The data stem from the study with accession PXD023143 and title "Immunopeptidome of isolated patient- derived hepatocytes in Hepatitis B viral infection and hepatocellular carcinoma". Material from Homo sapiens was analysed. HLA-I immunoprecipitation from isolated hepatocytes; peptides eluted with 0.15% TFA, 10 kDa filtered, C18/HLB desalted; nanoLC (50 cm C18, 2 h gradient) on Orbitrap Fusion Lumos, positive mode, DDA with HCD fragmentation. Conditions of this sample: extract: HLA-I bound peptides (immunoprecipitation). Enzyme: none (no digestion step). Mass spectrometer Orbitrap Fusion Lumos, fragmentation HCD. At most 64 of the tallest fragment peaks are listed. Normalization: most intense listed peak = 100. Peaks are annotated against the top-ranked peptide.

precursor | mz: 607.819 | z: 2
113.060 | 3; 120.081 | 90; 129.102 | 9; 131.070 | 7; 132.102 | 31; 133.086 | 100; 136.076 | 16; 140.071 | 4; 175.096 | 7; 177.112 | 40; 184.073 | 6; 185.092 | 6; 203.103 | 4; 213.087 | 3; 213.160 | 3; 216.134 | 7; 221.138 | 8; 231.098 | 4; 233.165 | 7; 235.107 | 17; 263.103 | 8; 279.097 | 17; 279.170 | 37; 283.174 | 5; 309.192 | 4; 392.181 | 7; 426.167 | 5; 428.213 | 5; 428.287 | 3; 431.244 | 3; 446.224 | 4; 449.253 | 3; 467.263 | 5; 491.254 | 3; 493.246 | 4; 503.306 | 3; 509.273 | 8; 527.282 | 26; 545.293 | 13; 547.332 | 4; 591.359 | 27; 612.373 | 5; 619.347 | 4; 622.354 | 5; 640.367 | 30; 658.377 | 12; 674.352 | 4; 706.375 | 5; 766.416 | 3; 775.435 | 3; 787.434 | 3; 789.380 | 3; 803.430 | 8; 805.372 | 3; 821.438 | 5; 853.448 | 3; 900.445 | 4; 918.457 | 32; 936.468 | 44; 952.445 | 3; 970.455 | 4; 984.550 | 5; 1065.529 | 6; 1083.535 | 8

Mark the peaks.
{"y1": 132.102, "y2": 279.170, "y7^2": 449.253, "b2": 231.098, "b4": 446.224, "b5": 545.293, "b6": 658.377, "b7": 821.438, "b8": 936.468, "b9": 1083.535, "b2-H2O": 213.087, "b4-H2O": 428.213, "b5-H2O": 527.282, "b6-H2O": 640.367, "b7-H2O": 803.430, "b8-H2O": 918.457, "b9-H2O": 1065.529, "a2": 203.103, "internal-VI": 213.160, "internal-SK": 216.134, "internal-DF-CO": 235.107, "internal-DF": 263.103, "internal-YD": 279.097, "internal-IYD": 392.181, "internal-YDF": 426.167, "internal-SKVI": 428.287, "F immonium": 120.081, "Y immonium": 136.076}

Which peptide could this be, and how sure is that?
ETSKVIYDFI, near certain